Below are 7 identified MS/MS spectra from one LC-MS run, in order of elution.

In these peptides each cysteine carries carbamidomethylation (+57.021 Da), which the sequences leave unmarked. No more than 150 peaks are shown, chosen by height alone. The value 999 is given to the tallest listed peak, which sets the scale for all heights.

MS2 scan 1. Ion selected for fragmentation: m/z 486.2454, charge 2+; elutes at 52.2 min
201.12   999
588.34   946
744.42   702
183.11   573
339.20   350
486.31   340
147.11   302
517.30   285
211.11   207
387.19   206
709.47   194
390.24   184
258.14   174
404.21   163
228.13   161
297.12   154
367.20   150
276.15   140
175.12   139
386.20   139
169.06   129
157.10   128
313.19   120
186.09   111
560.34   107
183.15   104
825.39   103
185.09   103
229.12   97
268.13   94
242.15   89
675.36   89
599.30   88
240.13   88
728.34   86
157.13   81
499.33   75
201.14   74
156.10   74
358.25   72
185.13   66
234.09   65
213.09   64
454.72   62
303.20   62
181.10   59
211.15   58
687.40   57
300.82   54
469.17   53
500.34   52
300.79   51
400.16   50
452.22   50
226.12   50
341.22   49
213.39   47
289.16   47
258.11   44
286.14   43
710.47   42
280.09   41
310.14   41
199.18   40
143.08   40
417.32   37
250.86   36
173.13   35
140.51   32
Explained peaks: y1 (147.11), y3 (303.20), y4 (390.24), y6 (560.34), y7 (675.36), b2 (169.06), b3 (297.12), b5 (469.17), b3-NH3 (280.09)
Candidate sequences: {"(pyro)-QGQDGLSGVK": "90%"}
Elemental formula: C40H66N12O16; Error: +4.4 ppm; Share of listed intensity explained: 11%

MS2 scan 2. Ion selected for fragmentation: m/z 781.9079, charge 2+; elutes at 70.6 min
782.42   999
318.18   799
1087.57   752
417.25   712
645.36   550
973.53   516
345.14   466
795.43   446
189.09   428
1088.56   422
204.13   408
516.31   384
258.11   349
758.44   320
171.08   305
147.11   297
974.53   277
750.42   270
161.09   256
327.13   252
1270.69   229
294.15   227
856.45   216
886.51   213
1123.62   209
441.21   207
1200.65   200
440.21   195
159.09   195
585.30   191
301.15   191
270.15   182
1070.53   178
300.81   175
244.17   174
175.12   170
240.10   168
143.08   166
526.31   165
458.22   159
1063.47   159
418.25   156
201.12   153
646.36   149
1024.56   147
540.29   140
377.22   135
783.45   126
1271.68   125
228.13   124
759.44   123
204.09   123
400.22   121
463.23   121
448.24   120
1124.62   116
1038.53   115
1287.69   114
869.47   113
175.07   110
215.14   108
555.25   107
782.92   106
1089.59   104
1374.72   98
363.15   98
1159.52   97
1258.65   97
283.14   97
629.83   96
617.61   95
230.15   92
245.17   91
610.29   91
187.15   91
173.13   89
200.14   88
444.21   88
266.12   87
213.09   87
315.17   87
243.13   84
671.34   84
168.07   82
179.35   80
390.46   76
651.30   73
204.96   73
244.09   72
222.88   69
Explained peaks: y1 (147.11), y2 (204.13), y3 (318.18), y4 (417.25), y5 (516.31), y6 (645.36), y7 (758.44), y8 (886.51), y9 (973.53), y10 (1087.57), y11 (1200.65), y12 (1287.69), y13 (1374.72), b2 (189.09), b4 (363.15), y3-NH3 (301.15), y4-NH3 (400.22), y8-NH3 (869.47), y10-NH3 (1070.53), b2-H2O (171.08), b3-H2O (258.11), b4-H2O (345.14), b5-H2O (458.22), a2 (161.09), internal SL-CO (173.13), internal SS (175.07), internal LN-CO (200.14), internal SL (201.12), internal IE-CO (215.14), internal LN (228.13), internal IE (243.13), internal SLN (315.17), y4 M+1 (418.25), y6 M+1 (646.36), y7 M+1 (759.44), y9 M+1 (974.53)
Candidate sequences: {"STSSLNSQIEVVNGK": "99%"}
Elemental formula: C64H111N19O26; Error: +4.1 ppm; Share of listed intensity explained: 52%

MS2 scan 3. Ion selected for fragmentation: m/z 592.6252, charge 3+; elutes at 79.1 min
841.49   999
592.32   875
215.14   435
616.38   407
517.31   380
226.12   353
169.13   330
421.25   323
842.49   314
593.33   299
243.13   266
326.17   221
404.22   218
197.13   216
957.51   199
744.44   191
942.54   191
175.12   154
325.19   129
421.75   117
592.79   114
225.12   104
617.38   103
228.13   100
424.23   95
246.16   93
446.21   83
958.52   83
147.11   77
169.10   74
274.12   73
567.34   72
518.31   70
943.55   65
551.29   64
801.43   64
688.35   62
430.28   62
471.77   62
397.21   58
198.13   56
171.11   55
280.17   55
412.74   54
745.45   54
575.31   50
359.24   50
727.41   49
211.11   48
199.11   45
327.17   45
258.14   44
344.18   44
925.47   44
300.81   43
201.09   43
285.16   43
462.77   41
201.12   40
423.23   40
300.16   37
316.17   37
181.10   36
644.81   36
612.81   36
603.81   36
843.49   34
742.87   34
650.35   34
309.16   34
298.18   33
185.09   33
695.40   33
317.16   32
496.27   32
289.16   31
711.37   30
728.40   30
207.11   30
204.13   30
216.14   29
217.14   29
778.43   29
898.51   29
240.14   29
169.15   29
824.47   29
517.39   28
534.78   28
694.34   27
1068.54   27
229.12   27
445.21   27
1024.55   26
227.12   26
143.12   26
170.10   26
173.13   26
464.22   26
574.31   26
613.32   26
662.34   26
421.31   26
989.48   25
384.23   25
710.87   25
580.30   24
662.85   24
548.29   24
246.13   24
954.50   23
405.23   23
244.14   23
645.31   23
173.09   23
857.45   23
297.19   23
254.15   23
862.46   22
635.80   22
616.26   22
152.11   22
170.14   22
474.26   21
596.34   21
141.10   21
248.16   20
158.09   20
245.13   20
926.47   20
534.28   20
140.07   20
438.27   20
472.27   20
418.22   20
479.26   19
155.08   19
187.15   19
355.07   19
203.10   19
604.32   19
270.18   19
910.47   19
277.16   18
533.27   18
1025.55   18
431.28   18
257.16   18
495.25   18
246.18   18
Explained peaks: y1 (175.12), y2 (246.16), y3 (359.24), y4 (430.28), y5 (567.34), y6 (695.40), y8 (989.48), y10^2 (580.30), y11^2 (644.81), y12^2 (694.34), y13^2 (742.87), y1-NH3 (158.09), y7-CH4SO (778.43), y8-CH4SO (925.47), y10-CH4SO^2 (548.29), y11-CH4SO^2 (612.81), y13-CH4SO^2 (710.87), b3-H2O (274.12), y4 M+1 (431.28), y11-CH4SO^2 M+1 (613.32), y11^2 M+1 (645.31), y13-CH4SO^2 M+1 (711.37), y8-CH4SO M+1 (926.47)
Candidate sequences: {"GSFPVEAVM(ox)M(ox)QHAIAR": "90%"}
Elemental formula: C76H122N22O23S2; Error: +2.4 ppm; Share of listed intensity explained: 9%
Probably co-isolated: ELTPQVISAAR/2 at m/z 592.84, with b2 (243.13), b3 (344.18), y4 (404.22), y5 (517.31), y6 (616.38), y7 (744.44), y8 (841.49), y9 (942.54)

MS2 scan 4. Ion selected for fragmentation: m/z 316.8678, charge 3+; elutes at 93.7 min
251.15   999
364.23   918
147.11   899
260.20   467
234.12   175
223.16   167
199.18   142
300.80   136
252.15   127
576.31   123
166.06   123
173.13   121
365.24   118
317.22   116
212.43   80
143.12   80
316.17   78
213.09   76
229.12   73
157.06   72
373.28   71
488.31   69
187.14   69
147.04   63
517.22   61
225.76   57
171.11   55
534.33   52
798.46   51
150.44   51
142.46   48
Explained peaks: y1 (147.11), y2 (260.20), y3 (373.28), y3^2 (187.14), b5 (576.31)
Candidate sequences: {"DKKGFIIK": "90%"}
Elemental formula: C45H77N11O11; Error: +1.2 ppm; Share of listed intensity explained: 28%

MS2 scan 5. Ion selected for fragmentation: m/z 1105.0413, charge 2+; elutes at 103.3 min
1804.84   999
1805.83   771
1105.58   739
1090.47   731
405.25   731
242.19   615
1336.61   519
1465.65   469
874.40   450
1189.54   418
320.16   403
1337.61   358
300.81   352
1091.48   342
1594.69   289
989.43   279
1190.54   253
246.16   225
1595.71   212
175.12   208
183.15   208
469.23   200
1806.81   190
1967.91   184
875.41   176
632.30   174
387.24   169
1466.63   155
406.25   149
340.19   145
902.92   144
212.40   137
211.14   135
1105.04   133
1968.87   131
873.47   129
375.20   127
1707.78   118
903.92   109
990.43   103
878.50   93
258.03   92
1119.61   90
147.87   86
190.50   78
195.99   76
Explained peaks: y1 (175.12), y2 (246.16), y3 (375.20), y5 (632.30), y7 (874.40), y8 (989.43), y9 (1090.47), y10 (1189.54), y11 (1336.61), y12 (1465.65), y13 (1594.69), y14 (1707.78), y15 (1804.84), y15^2 (902.92), y16 (1967.91), b2 (242.19), b3 (405.25), b7 (873.47), b9 (1119.61), b3-H2O (387.24), precursor^2 (1105.04), internal PL-CO (183.15), internal PL (211.14), internal PLE (340.19), internal PLEE (469.23), b3 M+1 (406.25), y7 M+1 (875.41), y8 M+1 (990.43), y9 M+1 (1091.48), y10 M+1 (1190.54), y11 M+1 (1337.61), y13 M+1 (1595.71), y15 M+1 (1805.83)
Candidate sequences: {"LKYPLEEFVTDNQQEEAR": "99%"}
Elemental formula: C97H149N25O34; Error: -0.8 ppm; Share of listed intensity explained: 80%

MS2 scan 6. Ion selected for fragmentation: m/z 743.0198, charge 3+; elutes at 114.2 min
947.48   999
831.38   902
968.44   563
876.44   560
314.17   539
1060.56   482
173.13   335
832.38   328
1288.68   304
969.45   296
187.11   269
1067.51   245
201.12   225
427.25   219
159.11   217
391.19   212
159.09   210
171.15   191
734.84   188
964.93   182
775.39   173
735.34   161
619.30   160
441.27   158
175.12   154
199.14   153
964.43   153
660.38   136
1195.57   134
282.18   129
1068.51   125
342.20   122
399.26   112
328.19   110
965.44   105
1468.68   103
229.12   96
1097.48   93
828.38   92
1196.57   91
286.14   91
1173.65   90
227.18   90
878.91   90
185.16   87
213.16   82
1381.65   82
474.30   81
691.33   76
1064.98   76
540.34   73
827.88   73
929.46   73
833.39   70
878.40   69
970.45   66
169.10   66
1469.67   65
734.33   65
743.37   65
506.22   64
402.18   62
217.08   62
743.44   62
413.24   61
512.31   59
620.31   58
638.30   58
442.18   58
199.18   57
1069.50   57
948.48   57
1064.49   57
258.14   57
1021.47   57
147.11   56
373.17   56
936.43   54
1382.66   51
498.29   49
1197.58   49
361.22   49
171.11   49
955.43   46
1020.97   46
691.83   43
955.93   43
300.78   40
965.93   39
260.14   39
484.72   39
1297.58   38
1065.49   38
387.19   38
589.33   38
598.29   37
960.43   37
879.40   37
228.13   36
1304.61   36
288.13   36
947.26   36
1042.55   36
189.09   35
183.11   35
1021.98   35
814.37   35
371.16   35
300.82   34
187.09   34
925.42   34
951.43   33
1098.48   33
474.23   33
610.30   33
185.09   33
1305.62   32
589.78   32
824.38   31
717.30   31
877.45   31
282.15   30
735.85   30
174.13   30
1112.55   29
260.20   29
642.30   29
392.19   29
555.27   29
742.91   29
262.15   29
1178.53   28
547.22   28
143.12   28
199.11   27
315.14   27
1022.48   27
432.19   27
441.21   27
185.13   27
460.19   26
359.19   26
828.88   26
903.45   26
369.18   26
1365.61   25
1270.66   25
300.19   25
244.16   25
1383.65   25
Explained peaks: y1 (175.12), y3 (391.19), y4 (506.22), y5 (619.30), y6 (734.33), y7 (831.38), y8 (968.44), y8^2 (484.72), y9 (1067.51), y10 (1195.57), y10^2 (598.29), y11 (1381.65), y11^2 (691.33), y12 (1468.68), y12^2 (734.84), y13^2 (827.88), y14^2 (878.40), y16^2 (964.43), y17^2 (1020.97), y18^2 (1064.49), b2 (187.11), b3 (300.19), y6-NH3 (717.30), y8-NH3 (951.43), y10-NH3 (1178.53), y10-NH3^2 (589.78), y16-H2O^2 (955.43), b2-H2O (169.10), b3-H2O (282.18), b6-H2O (555.27), b8-H2O (828.38), a2 (159.11), internal SLG (258.14), internal LGD (286.14), internal SLGD (373.17), internal LGDT (387.19), internal SWQ (402.18), immonium W (159.09), y5 M+1 (620.31), y11^2 M+1 (691.83), y12^2 M+1 (735.34), y12^2 M+2 (735.85), y7 M+1 (832.38), y7 M+2 (833.39), y16-H2O^2 M+1 (955.93), y16^2 M+1 (964.93), y16^2 M+2 (965.44), y8 M+1 (969.45), y8 M+2 (970.45), y17^2 M+1 (1021.47), y17^2 M+2 (1021.98), y17^2 M+3 (1022.48), y18^2 M+1 (1064.98), y9 M+1 (1068.51), y9 M+2 (1069.50), y10 M+1 (1196.57), y10 M+2 (1197.58), y11 M+1 (1382.66), y12 M+1 (1469.67)
Candidate sequences: {"VSLGDTWSWQVHPDIDSER": "99%"}
Elemental formula: C98H143N27O33; Error: +1.5 ppm; Share of listed intensity explained: 46%
Probably co-isolated: VVDLLATDADIVSR/2 at m/z 743.92, with b2 (199.14), y2 (262.15), b3 (314.17), y3 (361.22), b4 (427.25), y4 (474.30), b5 (540.34), y5 (589.33), y7 (775.39), y8 (876.44), y9 (947.48), y10 (1060.56), y11 (1173.65), y12 (1288.68)

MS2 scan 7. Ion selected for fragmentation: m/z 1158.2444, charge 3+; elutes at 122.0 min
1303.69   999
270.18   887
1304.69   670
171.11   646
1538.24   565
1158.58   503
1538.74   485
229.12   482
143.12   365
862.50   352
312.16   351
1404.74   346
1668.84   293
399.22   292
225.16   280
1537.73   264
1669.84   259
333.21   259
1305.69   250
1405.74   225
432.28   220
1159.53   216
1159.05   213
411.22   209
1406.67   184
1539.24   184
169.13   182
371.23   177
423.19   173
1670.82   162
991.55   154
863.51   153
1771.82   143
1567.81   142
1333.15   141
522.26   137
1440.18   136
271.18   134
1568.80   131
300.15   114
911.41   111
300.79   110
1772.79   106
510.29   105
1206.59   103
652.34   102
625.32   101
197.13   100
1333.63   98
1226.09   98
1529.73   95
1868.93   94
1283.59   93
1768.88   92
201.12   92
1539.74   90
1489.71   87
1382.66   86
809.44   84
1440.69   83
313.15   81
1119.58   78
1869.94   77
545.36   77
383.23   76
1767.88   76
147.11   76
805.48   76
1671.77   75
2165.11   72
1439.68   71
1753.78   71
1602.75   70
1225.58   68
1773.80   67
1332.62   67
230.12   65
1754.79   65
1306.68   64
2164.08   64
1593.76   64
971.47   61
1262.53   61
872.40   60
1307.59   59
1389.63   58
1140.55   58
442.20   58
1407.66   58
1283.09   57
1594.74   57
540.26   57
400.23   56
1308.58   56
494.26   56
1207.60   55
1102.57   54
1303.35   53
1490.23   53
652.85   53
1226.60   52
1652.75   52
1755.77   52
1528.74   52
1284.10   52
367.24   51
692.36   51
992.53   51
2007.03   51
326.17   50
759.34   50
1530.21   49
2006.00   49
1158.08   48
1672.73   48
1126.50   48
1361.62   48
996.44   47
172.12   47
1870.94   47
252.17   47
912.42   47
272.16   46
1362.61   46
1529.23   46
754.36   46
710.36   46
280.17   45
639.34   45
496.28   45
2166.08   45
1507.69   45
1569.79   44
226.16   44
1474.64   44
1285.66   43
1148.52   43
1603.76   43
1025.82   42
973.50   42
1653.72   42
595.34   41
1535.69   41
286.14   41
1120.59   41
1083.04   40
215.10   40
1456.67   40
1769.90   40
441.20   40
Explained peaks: y1 (147.11), y3 (333.21), y4 (432.28), y5 (545.36), y7 (805.48), y8 (862.50), y9 (991.55), y10 (1119.58), y12 (1303.69), y12^2 (652.34), y13 (1404.74), y14 (1567.81), y15 (1668.84), y16 (1767.88), y17 (1868.93), y18 (2006.00), y20 (2164.08), y23^2 (1225.58), y24^2 (1283.09), y25^2 (1332.62), y27^2 (1439.68), y29^2 (1537.73), b2 (171.11), b3 (270.18), b4 (399.22), b5 (496.28), b6 (595.34), b7 (710.36), b8 (809.44), y10-NH3 (1102.57), y12-H2O (1285.66), y29-H2O^2 (1528.74), y30-NH3^2 (1593.76), b3-H2O (252.17), b7-H2O (692.36), a2 (143.12), a4 (371.23), internal PV-CO (169.13), internal PV (197.13), internal TV (201.12), internal VD (215.10), internal VE (229.12), internal TPS (286.14), internal PVD (312.16), internal VEP (326.17), internal PVDV (411.22), internal EPVD (441.20), internal PVDVV (510.29), internal PVDVVD (625.32), b2 M+1 (172.12), internal VE M+1 (230.12), b3 M+1 (271.18), b4 M+1 (400.23), y12^2 M+1 (652.85), y8 M+1 (863.51), y10 M+1 (1120.59), y23^2 M+1 (1226.09), y24^2 M+1 (1283.59), y24^2 M+2 (1284.10), y12 M+1 (1304.69), y12 M+2 (1305.69), y13 M+1 (1405.74), y27^2 M+1 (1440.18), y27^2 M+2 (1440.69), y29-H2O^2 M+1 (1529.23), y29-H2O^2 M+2 (1529.73), y29^2 M+1 (1538.24), y29^2 M+2 (1538.74), y29^2 M+3 (1539.24), y14 M+1 (1568.80), y14 M+2 (1569.79), y15 M+1 (1669.84), y16 M+1 (1768.88), y16 M+2 (1769.90), y17 M+1 (1869.94), y17 M+2 (1870.94)
Candidate sequences: {"GLVEPVDVVDNGDGTHTVTYTPSQEGPYIVSVK": "99%"}
Elemental formula: C153H238N38O54; Error: +2.0 ppm; Share of listed intensity explained: 68%

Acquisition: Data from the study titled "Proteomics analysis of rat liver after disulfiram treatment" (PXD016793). Taxon: Rattus norvegicus. Protease used: trypsin. Peptides were fragmented with HCD and the spectra were recorded on Q Exactive.